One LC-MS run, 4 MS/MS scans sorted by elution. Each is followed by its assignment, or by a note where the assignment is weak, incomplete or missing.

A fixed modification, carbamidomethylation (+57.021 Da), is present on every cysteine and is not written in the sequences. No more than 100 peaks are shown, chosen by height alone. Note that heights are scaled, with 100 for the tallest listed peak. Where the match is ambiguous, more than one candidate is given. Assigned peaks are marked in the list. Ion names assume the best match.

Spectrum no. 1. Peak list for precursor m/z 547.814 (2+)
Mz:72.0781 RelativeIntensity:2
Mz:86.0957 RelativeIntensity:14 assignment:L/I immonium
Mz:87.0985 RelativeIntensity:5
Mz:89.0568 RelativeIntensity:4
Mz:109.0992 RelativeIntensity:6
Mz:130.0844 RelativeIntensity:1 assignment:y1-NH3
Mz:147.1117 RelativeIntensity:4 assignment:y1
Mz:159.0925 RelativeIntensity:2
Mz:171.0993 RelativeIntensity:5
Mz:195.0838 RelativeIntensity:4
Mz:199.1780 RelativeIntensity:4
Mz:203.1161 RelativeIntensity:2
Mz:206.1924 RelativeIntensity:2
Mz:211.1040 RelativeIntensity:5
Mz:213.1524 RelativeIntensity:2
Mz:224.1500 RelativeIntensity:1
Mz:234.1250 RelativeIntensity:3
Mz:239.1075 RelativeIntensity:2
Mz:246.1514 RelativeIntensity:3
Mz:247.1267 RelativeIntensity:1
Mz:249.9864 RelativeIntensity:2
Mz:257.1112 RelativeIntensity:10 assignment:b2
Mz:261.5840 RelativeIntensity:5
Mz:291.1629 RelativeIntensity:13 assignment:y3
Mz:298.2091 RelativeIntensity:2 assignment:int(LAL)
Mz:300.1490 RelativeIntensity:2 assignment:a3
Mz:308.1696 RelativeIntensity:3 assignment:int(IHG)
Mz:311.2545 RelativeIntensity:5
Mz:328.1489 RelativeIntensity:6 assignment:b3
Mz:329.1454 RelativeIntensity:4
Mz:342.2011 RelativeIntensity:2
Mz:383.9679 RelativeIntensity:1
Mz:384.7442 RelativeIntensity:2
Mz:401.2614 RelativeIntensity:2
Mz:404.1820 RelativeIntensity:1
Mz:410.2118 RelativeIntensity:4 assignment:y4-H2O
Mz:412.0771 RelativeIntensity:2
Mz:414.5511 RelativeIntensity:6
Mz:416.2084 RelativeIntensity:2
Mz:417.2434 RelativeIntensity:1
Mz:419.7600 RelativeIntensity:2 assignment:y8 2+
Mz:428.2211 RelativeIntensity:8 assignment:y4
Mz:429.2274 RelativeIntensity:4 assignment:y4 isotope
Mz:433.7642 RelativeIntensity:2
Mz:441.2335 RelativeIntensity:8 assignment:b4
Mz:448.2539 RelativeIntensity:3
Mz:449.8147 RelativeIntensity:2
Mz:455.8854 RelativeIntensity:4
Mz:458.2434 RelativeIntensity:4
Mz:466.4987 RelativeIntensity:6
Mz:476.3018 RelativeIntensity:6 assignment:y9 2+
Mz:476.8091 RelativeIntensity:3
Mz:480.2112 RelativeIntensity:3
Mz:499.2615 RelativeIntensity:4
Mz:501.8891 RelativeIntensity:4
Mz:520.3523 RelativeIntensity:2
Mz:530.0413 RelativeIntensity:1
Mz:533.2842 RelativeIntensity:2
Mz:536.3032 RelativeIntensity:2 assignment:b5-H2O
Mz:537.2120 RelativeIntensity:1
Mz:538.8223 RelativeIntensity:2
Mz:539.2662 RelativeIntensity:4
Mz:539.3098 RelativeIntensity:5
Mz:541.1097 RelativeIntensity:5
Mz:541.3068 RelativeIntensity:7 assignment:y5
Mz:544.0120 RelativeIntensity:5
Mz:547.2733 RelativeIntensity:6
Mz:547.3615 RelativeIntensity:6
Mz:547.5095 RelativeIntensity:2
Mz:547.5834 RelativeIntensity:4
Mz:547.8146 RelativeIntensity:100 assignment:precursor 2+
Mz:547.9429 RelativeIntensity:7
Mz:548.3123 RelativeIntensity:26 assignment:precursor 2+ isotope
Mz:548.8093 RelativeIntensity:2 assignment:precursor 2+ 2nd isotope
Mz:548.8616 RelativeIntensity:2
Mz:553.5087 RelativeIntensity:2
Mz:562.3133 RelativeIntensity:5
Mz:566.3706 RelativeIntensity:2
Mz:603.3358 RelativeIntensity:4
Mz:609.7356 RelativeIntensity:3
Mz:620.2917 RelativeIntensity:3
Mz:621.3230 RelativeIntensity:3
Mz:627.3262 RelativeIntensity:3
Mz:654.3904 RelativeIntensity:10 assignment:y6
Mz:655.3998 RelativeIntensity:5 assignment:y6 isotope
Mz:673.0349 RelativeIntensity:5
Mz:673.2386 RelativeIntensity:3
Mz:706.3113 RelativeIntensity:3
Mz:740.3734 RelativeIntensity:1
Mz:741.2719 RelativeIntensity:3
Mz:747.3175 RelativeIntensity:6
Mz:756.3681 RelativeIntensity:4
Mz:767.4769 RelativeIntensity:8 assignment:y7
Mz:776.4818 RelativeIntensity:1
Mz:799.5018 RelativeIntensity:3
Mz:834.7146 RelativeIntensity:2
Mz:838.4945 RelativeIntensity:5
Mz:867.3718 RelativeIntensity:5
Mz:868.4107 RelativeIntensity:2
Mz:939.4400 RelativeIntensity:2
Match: (+27.99)-DLALIIHGSK
Est. probability: 0.55
Not ruled out: (+27.99)-DLAILIHGSK (prob. 0.30)

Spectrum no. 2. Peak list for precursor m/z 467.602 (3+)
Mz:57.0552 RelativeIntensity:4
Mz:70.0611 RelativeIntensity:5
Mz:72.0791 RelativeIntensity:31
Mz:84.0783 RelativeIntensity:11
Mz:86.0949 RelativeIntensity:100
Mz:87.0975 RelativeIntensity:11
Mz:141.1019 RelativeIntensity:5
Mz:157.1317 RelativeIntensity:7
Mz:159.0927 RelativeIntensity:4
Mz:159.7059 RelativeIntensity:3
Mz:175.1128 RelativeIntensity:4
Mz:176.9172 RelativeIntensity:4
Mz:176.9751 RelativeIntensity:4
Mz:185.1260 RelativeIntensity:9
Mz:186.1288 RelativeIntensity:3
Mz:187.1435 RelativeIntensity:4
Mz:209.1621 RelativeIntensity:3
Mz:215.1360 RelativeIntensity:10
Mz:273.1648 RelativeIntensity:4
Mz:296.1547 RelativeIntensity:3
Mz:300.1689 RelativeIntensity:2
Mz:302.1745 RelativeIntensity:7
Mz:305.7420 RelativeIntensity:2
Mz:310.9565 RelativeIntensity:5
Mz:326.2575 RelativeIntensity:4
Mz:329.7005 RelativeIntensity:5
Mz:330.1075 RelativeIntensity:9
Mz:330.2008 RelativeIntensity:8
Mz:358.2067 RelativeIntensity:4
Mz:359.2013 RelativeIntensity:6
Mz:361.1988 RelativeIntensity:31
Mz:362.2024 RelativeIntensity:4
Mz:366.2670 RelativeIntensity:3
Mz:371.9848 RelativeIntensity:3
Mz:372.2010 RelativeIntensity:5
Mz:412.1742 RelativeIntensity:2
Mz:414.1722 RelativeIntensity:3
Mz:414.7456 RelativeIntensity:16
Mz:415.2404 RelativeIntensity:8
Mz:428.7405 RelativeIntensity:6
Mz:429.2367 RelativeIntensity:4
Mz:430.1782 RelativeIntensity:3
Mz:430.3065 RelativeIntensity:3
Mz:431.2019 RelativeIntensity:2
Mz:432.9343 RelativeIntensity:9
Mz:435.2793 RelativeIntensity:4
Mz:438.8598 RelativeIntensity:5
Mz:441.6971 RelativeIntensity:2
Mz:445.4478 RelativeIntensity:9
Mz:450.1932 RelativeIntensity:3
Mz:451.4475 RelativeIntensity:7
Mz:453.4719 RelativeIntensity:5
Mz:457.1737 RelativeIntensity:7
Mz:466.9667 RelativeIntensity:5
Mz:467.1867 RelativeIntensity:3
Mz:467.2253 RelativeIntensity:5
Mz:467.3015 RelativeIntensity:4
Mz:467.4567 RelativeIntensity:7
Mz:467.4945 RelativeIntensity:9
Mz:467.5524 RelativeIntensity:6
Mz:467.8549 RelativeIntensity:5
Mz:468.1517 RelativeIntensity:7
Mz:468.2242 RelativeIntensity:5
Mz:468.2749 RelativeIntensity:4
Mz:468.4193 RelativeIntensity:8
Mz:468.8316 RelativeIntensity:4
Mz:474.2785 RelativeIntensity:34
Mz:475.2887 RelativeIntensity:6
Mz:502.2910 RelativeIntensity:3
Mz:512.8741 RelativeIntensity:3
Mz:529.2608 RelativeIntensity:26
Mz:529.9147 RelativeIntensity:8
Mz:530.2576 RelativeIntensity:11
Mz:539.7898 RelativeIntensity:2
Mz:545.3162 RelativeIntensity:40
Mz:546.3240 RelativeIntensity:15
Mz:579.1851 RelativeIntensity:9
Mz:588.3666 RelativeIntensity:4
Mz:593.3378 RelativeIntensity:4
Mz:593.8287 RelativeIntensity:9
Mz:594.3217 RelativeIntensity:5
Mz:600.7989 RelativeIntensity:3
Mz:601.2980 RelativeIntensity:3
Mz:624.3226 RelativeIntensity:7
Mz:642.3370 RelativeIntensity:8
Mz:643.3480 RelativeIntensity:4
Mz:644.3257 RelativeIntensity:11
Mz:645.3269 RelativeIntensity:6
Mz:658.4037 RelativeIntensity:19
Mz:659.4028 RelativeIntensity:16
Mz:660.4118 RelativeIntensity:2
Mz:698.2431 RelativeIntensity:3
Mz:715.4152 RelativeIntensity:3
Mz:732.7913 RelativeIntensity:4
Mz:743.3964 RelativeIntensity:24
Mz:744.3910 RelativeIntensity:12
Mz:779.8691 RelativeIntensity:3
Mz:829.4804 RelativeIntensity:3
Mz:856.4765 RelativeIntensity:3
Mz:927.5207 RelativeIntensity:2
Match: unassigned

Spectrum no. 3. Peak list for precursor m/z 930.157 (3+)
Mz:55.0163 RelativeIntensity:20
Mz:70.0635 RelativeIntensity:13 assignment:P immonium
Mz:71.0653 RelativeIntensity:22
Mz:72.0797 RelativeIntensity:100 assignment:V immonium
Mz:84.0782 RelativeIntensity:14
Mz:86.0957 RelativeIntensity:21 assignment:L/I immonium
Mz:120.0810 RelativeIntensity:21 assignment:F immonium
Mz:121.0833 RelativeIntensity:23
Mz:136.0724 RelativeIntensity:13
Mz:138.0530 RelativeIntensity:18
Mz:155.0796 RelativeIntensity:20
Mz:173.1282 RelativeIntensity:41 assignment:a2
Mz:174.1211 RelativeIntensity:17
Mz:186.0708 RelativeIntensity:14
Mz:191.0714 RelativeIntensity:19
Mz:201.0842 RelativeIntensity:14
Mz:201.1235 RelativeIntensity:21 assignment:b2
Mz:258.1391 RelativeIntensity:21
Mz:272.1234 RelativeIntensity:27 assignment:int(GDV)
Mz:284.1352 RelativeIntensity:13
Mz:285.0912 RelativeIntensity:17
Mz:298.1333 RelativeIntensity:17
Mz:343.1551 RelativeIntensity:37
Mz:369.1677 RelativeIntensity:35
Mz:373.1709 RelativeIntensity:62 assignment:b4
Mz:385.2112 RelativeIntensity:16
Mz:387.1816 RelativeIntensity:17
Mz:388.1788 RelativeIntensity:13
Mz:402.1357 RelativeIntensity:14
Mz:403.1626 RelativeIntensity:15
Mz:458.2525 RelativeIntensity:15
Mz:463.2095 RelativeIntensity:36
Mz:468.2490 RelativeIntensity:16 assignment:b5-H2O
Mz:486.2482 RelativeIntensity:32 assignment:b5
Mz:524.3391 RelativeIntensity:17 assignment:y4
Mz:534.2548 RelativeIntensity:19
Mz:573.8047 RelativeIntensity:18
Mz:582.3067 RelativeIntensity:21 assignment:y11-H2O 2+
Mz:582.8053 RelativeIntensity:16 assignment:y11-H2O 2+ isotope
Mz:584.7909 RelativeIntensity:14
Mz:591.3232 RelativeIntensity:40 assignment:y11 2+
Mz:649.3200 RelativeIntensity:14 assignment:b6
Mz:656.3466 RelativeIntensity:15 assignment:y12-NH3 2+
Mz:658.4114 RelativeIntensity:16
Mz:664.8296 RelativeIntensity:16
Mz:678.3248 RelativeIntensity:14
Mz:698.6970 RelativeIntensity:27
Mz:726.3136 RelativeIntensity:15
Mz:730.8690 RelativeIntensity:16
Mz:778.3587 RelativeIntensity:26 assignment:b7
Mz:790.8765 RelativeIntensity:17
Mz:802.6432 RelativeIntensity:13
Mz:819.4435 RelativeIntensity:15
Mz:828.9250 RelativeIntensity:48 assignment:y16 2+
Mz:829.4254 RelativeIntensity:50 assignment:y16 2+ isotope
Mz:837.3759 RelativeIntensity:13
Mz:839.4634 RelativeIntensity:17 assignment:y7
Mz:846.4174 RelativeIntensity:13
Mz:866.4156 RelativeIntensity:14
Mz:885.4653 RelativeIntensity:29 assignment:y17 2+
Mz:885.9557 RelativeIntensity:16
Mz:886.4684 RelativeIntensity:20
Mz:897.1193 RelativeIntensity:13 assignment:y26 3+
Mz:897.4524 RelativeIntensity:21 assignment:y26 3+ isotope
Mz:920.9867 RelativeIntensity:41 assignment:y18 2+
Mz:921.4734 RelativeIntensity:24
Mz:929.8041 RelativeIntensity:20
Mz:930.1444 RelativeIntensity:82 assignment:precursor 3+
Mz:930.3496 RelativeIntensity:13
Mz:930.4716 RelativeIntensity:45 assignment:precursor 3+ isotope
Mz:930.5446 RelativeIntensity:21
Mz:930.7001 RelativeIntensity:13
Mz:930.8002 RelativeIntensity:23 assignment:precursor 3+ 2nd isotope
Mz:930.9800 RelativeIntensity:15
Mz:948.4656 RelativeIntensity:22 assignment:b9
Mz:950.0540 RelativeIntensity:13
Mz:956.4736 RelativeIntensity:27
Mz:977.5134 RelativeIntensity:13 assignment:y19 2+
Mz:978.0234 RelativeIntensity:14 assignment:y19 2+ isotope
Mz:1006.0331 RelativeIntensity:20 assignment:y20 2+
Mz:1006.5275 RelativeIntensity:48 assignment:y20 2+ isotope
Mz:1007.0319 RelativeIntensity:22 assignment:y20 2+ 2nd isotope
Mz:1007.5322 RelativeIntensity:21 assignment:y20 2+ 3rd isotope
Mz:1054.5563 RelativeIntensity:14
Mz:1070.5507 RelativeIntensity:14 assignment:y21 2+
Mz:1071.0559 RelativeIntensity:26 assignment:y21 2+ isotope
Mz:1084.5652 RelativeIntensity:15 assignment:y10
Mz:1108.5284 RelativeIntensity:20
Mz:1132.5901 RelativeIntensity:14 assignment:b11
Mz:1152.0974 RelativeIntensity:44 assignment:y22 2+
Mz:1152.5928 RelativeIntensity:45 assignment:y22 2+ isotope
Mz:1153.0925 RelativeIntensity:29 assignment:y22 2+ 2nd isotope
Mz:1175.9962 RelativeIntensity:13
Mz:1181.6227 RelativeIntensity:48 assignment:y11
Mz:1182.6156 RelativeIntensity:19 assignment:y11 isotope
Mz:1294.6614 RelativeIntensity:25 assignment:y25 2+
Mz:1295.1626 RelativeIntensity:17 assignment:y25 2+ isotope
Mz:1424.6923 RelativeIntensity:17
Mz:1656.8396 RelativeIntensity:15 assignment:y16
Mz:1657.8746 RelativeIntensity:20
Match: VTN(+0.98)GIYEGIAIGGDVFPGSTLSDHVLR
Est. probability: 0.90
Molecular formula: C124H194N32O41; Source protein: ATP citrate synthase (L484_009247, W9S3Z1); Location: 190-216

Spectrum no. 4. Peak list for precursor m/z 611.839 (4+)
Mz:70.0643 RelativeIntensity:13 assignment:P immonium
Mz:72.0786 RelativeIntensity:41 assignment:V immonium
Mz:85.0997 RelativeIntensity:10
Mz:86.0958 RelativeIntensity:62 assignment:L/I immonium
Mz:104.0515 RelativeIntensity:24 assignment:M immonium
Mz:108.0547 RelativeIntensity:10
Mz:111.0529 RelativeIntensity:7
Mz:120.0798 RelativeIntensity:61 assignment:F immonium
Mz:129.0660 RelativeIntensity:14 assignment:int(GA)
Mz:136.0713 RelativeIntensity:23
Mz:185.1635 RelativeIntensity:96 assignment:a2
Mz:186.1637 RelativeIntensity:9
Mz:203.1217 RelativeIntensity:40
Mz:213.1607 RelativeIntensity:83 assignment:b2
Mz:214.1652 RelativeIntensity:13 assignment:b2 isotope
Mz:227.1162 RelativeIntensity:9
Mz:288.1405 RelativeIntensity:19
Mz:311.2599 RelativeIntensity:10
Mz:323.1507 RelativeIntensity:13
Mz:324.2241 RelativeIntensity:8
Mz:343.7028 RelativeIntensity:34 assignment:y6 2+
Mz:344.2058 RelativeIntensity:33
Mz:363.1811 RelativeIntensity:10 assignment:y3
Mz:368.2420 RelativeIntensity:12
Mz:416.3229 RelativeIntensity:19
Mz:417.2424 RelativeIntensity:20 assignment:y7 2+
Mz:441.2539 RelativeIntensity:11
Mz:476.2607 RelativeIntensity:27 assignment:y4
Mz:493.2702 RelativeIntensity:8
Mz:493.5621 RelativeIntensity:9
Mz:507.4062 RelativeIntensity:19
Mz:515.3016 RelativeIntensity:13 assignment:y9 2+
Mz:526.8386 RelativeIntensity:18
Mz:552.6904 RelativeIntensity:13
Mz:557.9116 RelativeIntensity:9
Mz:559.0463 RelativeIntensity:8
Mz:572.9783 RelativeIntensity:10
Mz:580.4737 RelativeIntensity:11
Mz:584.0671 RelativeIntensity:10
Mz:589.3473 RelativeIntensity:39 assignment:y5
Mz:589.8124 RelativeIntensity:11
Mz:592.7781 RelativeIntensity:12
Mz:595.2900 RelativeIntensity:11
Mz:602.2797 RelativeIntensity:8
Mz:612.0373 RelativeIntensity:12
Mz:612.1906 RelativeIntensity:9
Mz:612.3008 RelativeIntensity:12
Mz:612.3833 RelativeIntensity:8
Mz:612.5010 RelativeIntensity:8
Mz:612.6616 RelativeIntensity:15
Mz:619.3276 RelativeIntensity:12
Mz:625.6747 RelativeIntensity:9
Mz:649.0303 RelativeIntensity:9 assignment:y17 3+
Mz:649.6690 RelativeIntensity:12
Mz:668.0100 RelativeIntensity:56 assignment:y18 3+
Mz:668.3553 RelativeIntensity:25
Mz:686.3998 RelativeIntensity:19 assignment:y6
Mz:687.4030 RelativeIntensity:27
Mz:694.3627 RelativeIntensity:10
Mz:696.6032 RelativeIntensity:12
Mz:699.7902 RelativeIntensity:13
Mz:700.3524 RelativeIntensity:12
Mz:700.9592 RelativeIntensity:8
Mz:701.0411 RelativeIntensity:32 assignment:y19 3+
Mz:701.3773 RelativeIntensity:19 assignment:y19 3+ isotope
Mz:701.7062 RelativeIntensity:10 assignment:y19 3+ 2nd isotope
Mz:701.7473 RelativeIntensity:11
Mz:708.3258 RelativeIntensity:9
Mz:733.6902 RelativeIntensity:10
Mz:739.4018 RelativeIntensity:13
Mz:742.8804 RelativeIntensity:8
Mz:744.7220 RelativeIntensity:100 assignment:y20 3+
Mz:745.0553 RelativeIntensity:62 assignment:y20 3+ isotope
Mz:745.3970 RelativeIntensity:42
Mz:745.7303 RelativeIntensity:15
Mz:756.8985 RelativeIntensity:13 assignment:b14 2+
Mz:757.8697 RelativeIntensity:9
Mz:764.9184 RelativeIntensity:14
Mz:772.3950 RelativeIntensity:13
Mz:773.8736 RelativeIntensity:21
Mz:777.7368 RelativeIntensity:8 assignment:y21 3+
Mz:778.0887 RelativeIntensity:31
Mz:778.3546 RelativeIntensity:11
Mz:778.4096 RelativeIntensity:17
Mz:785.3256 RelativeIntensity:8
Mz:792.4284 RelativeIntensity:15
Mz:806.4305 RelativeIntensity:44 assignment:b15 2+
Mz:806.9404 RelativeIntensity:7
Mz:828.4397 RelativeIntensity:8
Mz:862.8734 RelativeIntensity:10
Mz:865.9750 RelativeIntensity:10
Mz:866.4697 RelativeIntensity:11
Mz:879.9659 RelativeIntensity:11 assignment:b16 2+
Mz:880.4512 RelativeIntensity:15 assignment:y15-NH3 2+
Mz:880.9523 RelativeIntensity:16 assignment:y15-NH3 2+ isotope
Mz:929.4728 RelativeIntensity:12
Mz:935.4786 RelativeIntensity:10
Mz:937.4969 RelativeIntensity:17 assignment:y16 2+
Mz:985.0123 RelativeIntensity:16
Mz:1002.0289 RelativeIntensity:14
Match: LVMVGAPEKPLELPVFPLLMGR with a potassium ion in place of a proton (+37.956 Da) (unlocalised)
Est. probability: 0.90
Source protein: mannitol dehydrogenase (L484_002334, W9R066); Location: 274-295

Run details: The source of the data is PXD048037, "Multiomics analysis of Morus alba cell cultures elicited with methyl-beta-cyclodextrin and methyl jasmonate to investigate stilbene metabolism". The analysed material came from Morus alba. Lyophilized cells washed, phenol protein extraction, methanol/ammonium acetate precipitation, trypsin digestion, C18 cleanup; Agilent 1290 UHPLC with AdvanceBio Peptide mapping column, 3-40% ACN gradient, 6550 iFunnel Q-TOF, Auto MS/MS top 20, label-free. Sample details: material: suspension culture cells; extract: total protein, phenol extraction, tryptic digest; time: 48 h. Proteolysis was carried out with trypsin. How were the spectra acquired? On 6550 iFunnel Q-TOF LC/MS, using CID.